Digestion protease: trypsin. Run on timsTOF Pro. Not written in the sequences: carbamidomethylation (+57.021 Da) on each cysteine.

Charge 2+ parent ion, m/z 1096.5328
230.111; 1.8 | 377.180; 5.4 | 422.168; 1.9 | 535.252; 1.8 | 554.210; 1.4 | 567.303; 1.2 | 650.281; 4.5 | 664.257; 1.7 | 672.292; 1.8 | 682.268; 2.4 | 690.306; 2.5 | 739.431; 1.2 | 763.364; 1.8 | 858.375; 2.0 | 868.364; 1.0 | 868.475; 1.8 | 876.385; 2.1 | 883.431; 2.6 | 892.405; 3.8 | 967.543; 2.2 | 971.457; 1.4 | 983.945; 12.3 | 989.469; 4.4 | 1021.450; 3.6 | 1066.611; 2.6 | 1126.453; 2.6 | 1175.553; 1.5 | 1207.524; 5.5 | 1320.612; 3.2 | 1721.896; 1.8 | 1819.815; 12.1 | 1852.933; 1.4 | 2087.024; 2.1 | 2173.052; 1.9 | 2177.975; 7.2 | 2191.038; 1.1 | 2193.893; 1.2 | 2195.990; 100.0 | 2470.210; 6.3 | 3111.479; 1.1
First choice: TVTPLNLEVVEESVQTMDTS
Assignment confidence: 0.90
Modifications: none
Calculated mass: 2191.0566 Da
Precursor error: -2.5 ppm
Observed mass: 2191.051 Da
Peaks accounted for: 554.210 (y5) | 682.268 (y6) | 868.364 (y8) | 1126.453 (y10) | 739.431 (b7) | 868.475 (b8) | 967.543 (b9) | 1066.611 (b10) | 2087.024 (b19) | 664.257 (y6-H2O) | 1721.896 (b16-H2O) | 1852.933 (b17-H2O)